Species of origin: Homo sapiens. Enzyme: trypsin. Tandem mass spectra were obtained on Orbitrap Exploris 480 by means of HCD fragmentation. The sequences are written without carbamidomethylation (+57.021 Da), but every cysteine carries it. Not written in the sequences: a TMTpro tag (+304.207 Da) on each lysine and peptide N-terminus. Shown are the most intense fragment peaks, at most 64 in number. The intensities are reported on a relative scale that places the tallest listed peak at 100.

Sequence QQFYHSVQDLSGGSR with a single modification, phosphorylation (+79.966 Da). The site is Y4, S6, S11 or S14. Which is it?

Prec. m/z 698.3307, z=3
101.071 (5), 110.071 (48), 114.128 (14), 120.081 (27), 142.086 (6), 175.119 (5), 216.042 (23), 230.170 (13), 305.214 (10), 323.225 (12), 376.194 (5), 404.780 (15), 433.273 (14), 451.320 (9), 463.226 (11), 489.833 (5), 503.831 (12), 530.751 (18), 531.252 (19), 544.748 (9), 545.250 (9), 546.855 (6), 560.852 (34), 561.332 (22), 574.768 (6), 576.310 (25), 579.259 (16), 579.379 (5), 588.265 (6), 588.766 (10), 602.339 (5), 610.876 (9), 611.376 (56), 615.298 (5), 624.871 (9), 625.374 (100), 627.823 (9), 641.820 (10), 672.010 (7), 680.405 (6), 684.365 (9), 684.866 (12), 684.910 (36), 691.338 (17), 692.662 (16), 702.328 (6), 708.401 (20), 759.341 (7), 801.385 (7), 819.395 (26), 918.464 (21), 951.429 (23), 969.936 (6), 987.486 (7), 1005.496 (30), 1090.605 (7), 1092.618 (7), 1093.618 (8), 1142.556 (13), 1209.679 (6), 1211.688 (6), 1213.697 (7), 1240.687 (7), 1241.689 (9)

The evidence from b5++ at 544.748, y10 at 1005.496 and y11 at 1142.556 fits Y4 and not S6. Checked against y6 at 576.310, y8 at 819.395 and y10 at 1005.496: Y4 fits, no fit for S11. ion(s): y6 at 576.310, y8 at 819.395 and y10 at 1005.496 | fits: Y4 | does not fit: S14. Result: site Y4, QQFY(ph)HSVQDLSGGSR.

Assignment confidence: 99%
Interpreted peaks:
* 175.119 = y1 +R
* 376.194 = y4 +GGS
* 463.226 = y5 +S
* 576.310 = y6 +L
* 691.338 = y7 +D
* 819.395 = y8 +Q
* 918.464 = y9 +V
* 1005.496 = y10 +S
* 1142.556 = y11 +H
* 433.273 = b1 +Q
* 561.332 = b2 +Q
* 708.401 = b3 +F
* 951.429 = b4 +Y(ph)
* 544.748 = b5++ +H
* 588.265 = b6++ +S
* 759.341 = b9++ +VQD
* 801.385 = y8-H2O
* 987.486 = y10-H2O
* 579.259 = b6-H2O++
* 680.405 = a3
* 692.662 = parent-NH3+++
* 101.071 = Q immonium
* 110.071 = H immonium
* 120.081 = F immonium
* 216.042 = Y(ph) immonium
* 305.214 = tag ion
* 545.250 = b5++ isotope